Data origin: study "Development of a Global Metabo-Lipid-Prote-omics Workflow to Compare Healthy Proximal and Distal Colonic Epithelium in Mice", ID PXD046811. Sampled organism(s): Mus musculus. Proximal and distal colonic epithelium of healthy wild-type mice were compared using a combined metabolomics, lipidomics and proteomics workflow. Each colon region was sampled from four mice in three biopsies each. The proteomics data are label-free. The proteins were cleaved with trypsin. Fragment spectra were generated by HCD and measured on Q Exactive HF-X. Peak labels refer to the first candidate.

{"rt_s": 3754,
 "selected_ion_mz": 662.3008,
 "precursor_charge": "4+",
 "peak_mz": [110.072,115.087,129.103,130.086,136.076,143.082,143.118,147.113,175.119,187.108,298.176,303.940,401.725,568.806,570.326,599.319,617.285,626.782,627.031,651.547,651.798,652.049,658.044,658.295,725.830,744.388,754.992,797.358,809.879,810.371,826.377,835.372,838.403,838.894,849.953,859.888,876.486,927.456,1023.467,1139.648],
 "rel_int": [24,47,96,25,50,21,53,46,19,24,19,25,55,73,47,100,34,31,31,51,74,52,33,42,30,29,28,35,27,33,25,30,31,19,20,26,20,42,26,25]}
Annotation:
- 147.113: y1
- 401.725: y7++
- 838.403: y15++
- 658.295: y17+++
- 797.358: y20+++
- 835.372: y21+++
- 626.782: y21++++
- 143.082: b1
- 129.103: y1-H2O
- 130.086: y1-NH3
- 115.087: a1
- 658.044: p-NH3++++
- 110.072: Imm-H
- 627.031: y21++++ isotope
Top hit: (carb)-VNKEC(cam)C(cam)HGDLLEC(cam)ADDRAELAK (very weak)